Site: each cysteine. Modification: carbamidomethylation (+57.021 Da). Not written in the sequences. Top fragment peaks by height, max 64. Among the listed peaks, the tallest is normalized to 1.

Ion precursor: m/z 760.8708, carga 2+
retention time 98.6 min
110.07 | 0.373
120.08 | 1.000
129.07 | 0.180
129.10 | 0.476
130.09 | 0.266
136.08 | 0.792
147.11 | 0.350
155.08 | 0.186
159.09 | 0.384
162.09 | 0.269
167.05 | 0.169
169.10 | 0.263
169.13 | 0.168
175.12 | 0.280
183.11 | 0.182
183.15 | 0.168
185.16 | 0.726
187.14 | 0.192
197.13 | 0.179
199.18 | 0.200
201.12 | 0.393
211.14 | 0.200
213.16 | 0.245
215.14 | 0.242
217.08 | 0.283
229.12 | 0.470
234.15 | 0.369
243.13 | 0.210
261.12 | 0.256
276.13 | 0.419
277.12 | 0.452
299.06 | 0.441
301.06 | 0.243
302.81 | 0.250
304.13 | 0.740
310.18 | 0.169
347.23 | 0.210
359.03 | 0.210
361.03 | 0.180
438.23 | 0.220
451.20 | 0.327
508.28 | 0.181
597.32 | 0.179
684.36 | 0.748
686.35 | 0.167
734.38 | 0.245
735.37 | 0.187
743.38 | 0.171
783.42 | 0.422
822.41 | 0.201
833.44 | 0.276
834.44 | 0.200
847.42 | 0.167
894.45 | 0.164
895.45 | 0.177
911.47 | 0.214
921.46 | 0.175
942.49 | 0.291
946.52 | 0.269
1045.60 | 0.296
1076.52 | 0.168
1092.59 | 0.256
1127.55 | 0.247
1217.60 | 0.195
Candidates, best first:
1) [Delta:H(2)C(2)]-YNFQYELVQYK [fairly confident, 85%]
Modifications: an acetaldehyde adduct on the N-terminus; Monoisotopic mass: 1519.7347 Da; Share of listed intensity explained: 28%; Cleavages seen: 6 of 10; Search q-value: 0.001; Taxon: Mus musculus; Order not shown by the fragments: Y1-N2, Y5-V8
Labelled peaks: 147.11 [y1] | 310.18 [y2] | 438.23 [y3] | 942.49 [y7] | 304.13 [b2] | 451.20 [b3] | 129.10 [y1-18] | 130.09 [y1-17] | 162.09 [a1] | 276.13 [a2] | 120.08 [imm F] | 136.08 [imm Y]

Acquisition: The sample under study is from Mus musculus. Sample conditions: strain: C57BL/6; material: jejunum enterocytes. Digestion was done with trypsin. Fragmentation | HCD.